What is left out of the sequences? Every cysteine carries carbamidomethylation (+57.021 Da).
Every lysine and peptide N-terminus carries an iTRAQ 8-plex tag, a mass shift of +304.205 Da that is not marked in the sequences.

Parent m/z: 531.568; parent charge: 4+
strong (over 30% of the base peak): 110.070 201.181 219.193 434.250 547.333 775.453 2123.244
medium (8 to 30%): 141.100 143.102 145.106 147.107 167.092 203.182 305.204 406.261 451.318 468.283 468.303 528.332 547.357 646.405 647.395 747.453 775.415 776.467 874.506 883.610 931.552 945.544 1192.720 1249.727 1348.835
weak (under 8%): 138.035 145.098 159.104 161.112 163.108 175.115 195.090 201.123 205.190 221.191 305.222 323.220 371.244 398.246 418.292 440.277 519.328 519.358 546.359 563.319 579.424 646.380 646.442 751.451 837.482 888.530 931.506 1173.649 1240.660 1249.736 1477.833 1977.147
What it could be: {"ELVEVGHGDKK": "99%"}
Modifications: only the fixed ones
Explained intensity: 53%
Cleavages seen: 10 of 10
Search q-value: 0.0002
Precursor neutral mass: 2122.243 Da
Peaks accounted for:
110.070	imm(H)
398.246	y_5^3
406.261	a_1
434.250	b_1
451.318	y_1
519.328	y_4-18^2
528.332	y_4^2
547.333	b_2
563.319	b_8^2
646.405	b_3
747.453	a_4
775.453	b_4
874.506	b_5
883.610	y_2
931.552	b_6
1192.720	y_5
1240.660	b_9
1249.736	y_6
1348.835	y_7
1477.833	y_8
2123.244	prec

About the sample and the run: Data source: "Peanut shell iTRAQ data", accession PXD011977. Source organism: Arachis hypogaea. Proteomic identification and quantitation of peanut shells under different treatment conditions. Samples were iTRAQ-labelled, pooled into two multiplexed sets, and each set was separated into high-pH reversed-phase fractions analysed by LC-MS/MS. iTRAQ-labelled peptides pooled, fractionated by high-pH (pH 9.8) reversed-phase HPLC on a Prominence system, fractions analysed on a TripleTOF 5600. Sample conditions: run type: fraction series; material: shell; extract: high-pH reversed-phase peptide fraction; itraq channels: mixed treatment conditions. For digestion, trypsin was used. What were the spectra measured on? TripleTOF 5600.